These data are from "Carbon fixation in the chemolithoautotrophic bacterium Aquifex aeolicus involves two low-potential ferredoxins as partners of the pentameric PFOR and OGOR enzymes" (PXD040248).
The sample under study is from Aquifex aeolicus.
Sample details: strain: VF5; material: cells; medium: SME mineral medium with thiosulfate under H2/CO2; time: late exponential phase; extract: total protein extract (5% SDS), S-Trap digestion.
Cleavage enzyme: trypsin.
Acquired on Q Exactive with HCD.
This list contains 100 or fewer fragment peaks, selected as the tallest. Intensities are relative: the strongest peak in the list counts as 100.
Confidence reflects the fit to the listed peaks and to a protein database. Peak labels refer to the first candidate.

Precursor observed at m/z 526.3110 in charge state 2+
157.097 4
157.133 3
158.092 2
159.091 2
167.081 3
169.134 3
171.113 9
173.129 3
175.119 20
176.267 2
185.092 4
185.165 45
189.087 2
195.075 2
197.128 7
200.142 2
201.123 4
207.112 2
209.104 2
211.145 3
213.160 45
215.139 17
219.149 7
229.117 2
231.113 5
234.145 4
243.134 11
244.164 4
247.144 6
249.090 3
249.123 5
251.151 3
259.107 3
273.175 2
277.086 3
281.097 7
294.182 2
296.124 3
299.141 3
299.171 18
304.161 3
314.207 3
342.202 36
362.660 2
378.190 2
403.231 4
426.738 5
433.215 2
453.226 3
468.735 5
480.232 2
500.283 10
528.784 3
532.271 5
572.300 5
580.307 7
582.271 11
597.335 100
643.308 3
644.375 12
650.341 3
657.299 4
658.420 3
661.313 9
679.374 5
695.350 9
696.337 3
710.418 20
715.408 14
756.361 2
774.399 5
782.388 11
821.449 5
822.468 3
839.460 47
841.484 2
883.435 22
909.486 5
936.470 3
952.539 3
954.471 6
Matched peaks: 175.119 (y1) | 304.161 (y2) | 403.231 (y3) | 500.283 (y4) | 597.335 (y5) | 299.171 (y5^2) | 710.418 (y6) | 839.460 (y7) | 952.539 (y8) | 213.160 (b2) | 342.202 (b3) | 158.092 (y1-NH3) | 580.307 (y5-NH3) | 821.449 (y7-H2O) | 185.165 (a2) | 314.207 (a3) | 169.134 (int(PV-CO)) | 197.128 (int(PV)) | 201.123 (int(VE-CO)) | 211.145 (int(IP)) | 215.139 (int(LE-CO)) | 229.117 (int(VE)) | 243.134 (int(LE)) | 294.182 (int(PPV))
Possible peptides:
- VLEIPPVER [high, 99%]
Modified residues: none; Elemental formula: C48H82N12O14; Monoisotopic mass: 1050.6073 Da; Precursor error: +0.1 ppm; Share of listed intensity explained: 61%; Bonds covered: 8 of 8; Protein: NADP-dependent oxidoreductase domain-containing protein (aq_323, O66660); Position in protein: 320-328; Observed mass: 1050.607 Da; Order taken from the database: none